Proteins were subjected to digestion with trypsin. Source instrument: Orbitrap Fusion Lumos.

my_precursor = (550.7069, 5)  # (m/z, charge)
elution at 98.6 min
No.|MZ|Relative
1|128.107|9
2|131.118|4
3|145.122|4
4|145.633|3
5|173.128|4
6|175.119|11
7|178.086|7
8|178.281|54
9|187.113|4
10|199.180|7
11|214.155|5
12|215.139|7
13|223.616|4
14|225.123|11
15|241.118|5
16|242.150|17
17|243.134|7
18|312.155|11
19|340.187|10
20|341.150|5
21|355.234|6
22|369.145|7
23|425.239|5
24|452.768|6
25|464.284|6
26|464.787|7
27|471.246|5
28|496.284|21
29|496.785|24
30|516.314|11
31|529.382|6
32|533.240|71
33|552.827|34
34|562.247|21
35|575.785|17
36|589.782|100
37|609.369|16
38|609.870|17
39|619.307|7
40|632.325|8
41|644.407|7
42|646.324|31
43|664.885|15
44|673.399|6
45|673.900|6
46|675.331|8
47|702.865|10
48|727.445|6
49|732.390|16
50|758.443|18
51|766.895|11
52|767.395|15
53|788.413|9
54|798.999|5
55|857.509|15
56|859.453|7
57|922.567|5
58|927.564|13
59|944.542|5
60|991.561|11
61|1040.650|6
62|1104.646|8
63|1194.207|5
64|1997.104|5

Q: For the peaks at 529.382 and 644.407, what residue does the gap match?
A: The residue matching the gap of 115.025 is aspartate (D), residue mass 115.027.

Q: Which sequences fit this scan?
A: HGDDLRQDQLILQIISLM(+15.99)DKLLR
Match confidence: confident
Lower-ranked matches: none close

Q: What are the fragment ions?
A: [(175.119, "y1"), (214.155, "internal-QL-CO"), (242.150, "internal-QL"), (355.234, "internal-QLI"), (452.768, "y7++"), (464.284, "y8-CH4SO++"), (496.284, "y8++"), (496.785, "y8++ M+1"), (529.382, "y4"), (533.240, "b9++"), (552.827, "y9++"), (589.782, "b10++"), (609.369, "y10++"), (609.870, "y10++ M+1"), (644.407, "y5"), (646.324, "b11++"), (664.885, "y11-NH3++"), (673.399, "y11++"), (673.900, "y11++ M+1"), (702.865, "b12++"), (727.445, "y6-CH4SO"), (766.895, "b13++"), (767.395, "b13++ M+1"), (927.564, "y8-CH4SO"), (991.561, "y8"), (1040.650, "y9-CH4SO"), (1104.646, "y9")]

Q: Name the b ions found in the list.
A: b9, b10, b11, b12 and b13.

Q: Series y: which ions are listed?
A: y1, y4, y5, y7, y8, y9, y10 and y11.